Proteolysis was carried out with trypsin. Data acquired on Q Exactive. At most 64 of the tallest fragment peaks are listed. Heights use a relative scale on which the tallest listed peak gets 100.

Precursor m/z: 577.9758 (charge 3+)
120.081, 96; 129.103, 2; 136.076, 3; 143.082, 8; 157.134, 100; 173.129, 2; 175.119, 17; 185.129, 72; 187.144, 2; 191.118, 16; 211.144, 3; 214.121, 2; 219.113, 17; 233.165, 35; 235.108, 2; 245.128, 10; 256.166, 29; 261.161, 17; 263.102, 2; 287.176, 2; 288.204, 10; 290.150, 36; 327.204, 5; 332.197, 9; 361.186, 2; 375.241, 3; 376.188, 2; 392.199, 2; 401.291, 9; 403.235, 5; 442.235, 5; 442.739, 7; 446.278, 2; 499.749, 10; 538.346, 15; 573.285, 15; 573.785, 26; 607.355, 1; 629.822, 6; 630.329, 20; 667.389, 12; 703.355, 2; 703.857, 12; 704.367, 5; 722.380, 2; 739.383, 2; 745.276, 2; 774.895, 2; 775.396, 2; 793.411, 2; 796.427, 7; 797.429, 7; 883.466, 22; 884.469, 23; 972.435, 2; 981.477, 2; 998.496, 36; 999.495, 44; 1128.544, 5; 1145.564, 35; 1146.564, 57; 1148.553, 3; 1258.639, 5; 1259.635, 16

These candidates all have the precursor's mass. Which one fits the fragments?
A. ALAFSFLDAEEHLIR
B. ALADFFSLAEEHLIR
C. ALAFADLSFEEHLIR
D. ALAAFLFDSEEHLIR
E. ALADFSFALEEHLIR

Choice D (ALAAFLFDSEEHLIR). In terms of matched b and y ions, the counts are 9 for A, 8 for B, 11 for C, 18 for D and 8 for E.

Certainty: firm, 99%
Ions assigned:
120.081,Imm-F
143.082,int AA
157.134,a2
175.119,y1
185.129,b2
191.118,int AF-28
219.113,int AF
235.108,int FD-28
256.166,b3
261.161,y4-17^2
263.102,int FD
288.204,y2
290.150,int AAF
327.204,b4
332.197,int AFL
376.188,int LFD
401.291,y3
403.235,int LAAF
442.235,y7^2
499.749,y8^2
538.346,y4
573.285,y9^2
629.822,y10^2
667.389,y5
703.355,y11^2
796.427,y6
797.429,y6 isotope
883.466,y7
884.469,y7 isotope
981.477,y8-17
998.496,y8
999.495,y8 isotope
1128.544,y9-17
1145.564,y9
1258.639,y10